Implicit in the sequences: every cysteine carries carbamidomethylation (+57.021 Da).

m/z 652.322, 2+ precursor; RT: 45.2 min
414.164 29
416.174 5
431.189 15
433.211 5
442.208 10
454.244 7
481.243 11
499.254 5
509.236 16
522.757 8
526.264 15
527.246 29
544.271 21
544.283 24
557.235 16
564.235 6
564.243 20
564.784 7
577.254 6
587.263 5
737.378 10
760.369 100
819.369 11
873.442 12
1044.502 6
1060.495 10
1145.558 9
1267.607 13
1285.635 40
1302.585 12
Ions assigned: 414.164: b5-NH3+; 416.174: y4-NH3+; 431.189: b5+; 433.211: y4+; 442.208: internal-PVMN; 522.757: y10++; 526.264: b6-H2O+; 527.246: b6-NH3+; 544.271: b6+; 557.235: internal-PVMND; 564.243: y5+; 760.369: y7+; 873.442: y8+; 1044.502: y10+; 1145.558: y11+
Candidates:
* TGTGNLPVMNDGK: 0.99
Modifications: none
Bond coverage: 6 of 12
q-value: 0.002
Measured neutral mass: 1302.629 Da

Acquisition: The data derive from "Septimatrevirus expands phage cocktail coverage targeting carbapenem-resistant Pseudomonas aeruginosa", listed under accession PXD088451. The proteins underwent trypsin digestion. What were the spectra measured on? timsTOF HT.